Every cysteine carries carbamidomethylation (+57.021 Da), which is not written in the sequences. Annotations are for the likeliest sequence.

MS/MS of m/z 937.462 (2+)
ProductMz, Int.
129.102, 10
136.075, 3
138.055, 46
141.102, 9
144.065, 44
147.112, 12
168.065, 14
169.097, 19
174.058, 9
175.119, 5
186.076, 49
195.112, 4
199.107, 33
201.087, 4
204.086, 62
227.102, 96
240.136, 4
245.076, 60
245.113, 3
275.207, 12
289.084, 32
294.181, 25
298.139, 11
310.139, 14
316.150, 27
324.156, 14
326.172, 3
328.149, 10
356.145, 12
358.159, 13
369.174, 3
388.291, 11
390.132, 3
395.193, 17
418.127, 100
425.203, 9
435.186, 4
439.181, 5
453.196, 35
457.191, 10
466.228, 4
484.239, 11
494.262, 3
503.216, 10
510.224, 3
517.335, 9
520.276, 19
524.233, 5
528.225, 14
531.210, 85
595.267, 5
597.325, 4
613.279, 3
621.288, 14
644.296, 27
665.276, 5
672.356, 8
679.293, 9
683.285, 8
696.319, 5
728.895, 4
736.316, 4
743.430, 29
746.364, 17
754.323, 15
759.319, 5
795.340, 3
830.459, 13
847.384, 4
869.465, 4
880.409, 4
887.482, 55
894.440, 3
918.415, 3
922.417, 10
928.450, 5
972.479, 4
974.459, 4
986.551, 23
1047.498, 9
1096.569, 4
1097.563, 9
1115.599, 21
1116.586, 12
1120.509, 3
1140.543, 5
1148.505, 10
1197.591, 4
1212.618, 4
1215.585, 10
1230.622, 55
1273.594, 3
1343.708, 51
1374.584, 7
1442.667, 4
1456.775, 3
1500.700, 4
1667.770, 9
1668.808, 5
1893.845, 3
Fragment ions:
y1-H2O+ 129.10
y1+ 147.11
b1+ 174.06
y2+ 275.21
b2+ 289.08
int. PEE 356.15
int. DEI 358.16
y3+ 388.29
a3+ 390.13
b3+ 418.13
a4+ 503.22
y4+ 517.34
b4+ 531.21
int. PEELK 597.33
b5+ 644.30
y12++ 672.36
y13++ 728.90
y6+ 743.43
b6+ 759.32
y7+ 830.46
y8-H2O+ 869.47
y8+ 887.48
prec-H2O++ 928.45
y9+ 986.55
y10-H2O+ 1097.56
y10+ 1115.60
y11-H2O+ 1212.62
y11+ 1230.62
y12+ 1343.71
y13+ 1456.78
Possible sequences:
1) (+42.01)-MDEILDEVGSPEELKK: almost certain
Elemental formula: C80H132N18O31S
Explained intensity: 41%
Cleavages seen: 14 of 15
Observed mass: 1872.909 Da
Order taken from the database: P11-E12

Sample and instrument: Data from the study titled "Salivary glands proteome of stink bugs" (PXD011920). The sample: material: salivary glands (mature females); extract: soluble protein, trypsin digest. The protein sample was treated with trypsin for digestion. The measurements were made on Q Exactive Plus.